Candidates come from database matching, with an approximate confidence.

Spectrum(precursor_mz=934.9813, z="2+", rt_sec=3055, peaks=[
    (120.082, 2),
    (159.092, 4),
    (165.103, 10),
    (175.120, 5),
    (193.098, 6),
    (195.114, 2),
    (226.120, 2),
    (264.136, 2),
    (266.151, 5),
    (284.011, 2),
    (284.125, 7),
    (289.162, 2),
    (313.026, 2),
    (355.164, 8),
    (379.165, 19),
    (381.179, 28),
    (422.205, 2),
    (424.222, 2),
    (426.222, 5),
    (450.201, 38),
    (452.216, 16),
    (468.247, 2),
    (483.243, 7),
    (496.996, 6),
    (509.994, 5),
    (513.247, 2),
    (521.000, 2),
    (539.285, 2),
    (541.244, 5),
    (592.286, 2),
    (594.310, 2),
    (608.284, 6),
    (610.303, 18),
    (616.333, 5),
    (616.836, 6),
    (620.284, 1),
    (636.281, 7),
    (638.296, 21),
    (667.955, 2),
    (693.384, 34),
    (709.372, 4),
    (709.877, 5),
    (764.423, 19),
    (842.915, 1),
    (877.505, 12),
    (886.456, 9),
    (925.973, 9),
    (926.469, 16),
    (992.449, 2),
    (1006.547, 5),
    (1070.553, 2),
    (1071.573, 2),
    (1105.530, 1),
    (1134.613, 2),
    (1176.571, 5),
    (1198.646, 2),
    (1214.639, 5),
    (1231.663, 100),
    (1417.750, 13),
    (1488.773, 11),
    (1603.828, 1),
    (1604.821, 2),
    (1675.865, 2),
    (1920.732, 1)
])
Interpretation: PPADAWPQELAPIGHNR
Confidence: 99%
Mods: none
Backbone bonds with an ion: 15 of 16
From protein: L-dopachrome tautomerase (DCT, P40126)
Position in protein: 412-428
Order not shown by the fragments: P12-I13
Ion assignments:
159.092 immonium W
175.120 y1
195.114 b2
226.120 int PQ
266.151 b3
284.125 int PAD
289.162 y2
355.164 int PQE
381.179 b4
424.222 a5
426.222 y3
452.216 b5
468.247 int PQEL
483.243 y4
539.285 int PQELA
541.244 int WPQE
610.303 a6
616.333 y11²⁺
616.836 y11²⁺+i
620.284 b6-H2O
638.296 b6
693.384 y6
709.372 y12²⁺
709.877 y12²⁺+i
764.423 y7
877.505 y8
886.456 y16²⁺
925.973 precursor-H2O²⁺
926.469 precursor-NH3²⁺
992.449 b9
1006.547 y9
1105.530 b10
1134.613 y10
1176.571 b11
1214.639 y11-NH3
1231.663 y11
1417.750 y12
1488.773 y13
1603.828 y14
1604.821 y14+i

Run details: Sample from Homo sapiens. Ion dissociation was performed by HCD.